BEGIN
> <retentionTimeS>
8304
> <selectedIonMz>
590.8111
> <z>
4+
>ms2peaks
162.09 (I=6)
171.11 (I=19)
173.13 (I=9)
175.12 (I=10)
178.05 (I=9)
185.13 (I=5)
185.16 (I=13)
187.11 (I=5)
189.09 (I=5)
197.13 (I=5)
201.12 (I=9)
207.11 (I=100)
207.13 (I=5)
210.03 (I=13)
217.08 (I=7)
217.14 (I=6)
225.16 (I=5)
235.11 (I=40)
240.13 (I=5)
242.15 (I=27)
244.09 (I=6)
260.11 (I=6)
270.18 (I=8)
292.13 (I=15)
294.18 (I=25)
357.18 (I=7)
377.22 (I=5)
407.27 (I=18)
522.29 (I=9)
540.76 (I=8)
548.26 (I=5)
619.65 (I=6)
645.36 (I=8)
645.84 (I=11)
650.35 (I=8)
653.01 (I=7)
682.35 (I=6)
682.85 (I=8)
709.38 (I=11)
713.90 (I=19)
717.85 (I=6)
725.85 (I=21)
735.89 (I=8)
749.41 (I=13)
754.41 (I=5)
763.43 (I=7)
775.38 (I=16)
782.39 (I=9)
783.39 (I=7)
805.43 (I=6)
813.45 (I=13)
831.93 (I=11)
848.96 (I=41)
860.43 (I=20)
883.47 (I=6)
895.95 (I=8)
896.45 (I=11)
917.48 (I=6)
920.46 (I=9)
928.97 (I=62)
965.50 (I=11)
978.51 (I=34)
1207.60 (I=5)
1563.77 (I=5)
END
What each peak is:
ion	m/z
y2+	294.18
y3+	407.27
y4+	522.29
y5+	650.35
y6+	763.43
y10++	645.36
y11++	713.90
y12++	749.41
y13++	813.45
y14++	848.96
y15++	928.97
y15+++	619.65
y16++	978.51
y18+++	709.38
b2+	235.11
b3+	292.13
y15-NH3++	920.46
a2+	207.11
internal GL	171.11
internal IQ	242.15
internal QD	244.09
internal VC(+57.02)	260.11
internal GLV	270.18
internal IQD	357.18
Proposed sequence: YAGLVC(+57.02)AQAHRQELIQDLFK
Confidence in the match: 0.99
PTMs: carbamidomethylation on C6
Molecular formula: C105H166N30O30S
Calculated monoisotopic mass: 2359.2107 Da
Bond coverage: 14 of 19
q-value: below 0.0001
Order taken from the database: Y1-A2, R11-L14, F19-K20

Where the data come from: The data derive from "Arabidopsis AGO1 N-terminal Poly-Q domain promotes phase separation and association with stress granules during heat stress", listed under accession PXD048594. The biological source of the sample is Arabidopsis thaliana. GFP-AGO1 was immunoprecipitated from Arabidopsis seedlings after 1 h heat stress at 37°C and its interacting proteins were identified by mass spectrometry. Enrichment was measured against Col-0 and GFP-only control IPs. GFP-trap magnetic IP from ground seedlings, on-bead trypsin digestion, nanoLC-MS/MS on Q Exactive Plus with EASY-nanoLC 1000; Mascot and Proline spectral counts. Conditions of this sample: material: seedlings, GFP immunoprecipitate. The protein sample was treated with trypsin for digestion. Acquisition was done on Q Exactive Plus.